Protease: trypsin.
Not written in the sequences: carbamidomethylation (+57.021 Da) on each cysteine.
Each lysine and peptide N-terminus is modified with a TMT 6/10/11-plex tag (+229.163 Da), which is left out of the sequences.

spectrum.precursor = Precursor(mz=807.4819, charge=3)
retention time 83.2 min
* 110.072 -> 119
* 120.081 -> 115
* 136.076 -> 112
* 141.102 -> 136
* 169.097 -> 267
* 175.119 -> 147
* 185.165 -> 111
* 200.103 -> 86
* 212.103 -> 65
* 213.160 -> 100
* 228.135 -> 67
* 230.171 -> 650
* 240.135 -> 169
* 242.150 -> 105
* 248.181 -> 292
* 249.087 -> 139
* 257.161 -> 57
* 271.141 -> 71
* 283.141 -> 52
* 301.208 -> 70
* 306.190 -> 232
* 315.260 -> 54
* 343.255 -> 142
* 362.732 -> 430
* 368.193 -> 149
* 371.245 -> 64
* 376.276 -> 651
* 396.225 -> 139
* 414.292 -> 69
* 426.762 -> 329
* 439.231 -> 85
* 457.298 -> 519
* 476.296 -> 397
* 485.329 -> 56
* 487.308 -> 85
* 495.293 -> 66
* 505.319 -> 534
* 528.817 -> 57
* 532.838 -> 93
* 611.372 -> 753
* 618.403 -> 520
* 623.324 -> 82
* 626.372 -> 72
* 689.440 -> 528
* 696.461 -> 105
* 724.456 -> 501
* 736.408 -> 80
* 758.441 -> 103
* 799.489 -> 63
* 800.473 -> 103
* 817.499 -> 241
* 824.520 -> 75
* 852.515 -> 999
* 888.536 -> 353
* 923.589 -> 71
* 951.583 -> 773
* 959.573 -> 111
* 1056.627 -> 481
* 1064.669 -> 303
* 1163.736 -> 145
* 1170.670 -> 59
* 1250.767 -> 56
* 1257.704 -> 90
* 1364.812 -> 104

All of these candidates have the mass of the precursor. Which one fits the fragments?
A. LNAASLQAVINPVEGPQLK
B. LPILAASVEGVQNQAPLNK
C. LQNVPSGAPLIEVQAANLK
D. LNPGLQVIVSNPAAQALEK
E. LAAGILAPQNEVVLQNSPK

Candidate D, LNPGLQVIVSNPAAQALEK. The number of matched b and y ions is 4 for A, 2 for B, 2 for C, 21 for D and 5 for E.

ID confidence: confident
Labelled peaks: 141.102 int. PA-CO | 169.097 int. PA | 185.165 int. VI-CO | 200.103 int. AQ | 212.103 int. NP | 213.160 int. VI | 228.135 int. QV | 230.171 intact tag | 240.135 int. PAA | 242.150 int. LQ | 271.141 int. AAQ | 283.141 int. NPA | 315.260 a1 | 343.255 b1 | 368.193 int. PAAQ | 376.276 y1 | 396.225 int. PGLQ | 439.231 int. PAAQA | 457.298 b2 | 487.308 y2-H2O | 495.293 int. PGLQV | 505.319 y2 | 528.817 y8++ | 611.372 b4 | 618.403 y3 | 689.440 y4 | 696.461 a5 | 724.456 b5 | 799.489 y5-H2O | 800.473 y5-NH3 | 817.499 y5 | 824.520 a6 | 852.515 b6 | 888.536 y6 | 923.589 a7 | 951.583 b7 | 959.573 y7 | 1056.627 y8 | 1064.669 b8 | 1163.736 b9 | 1170.670 y9 | 1250.767 b10 | 1257.704 y10 | 1364.812 b11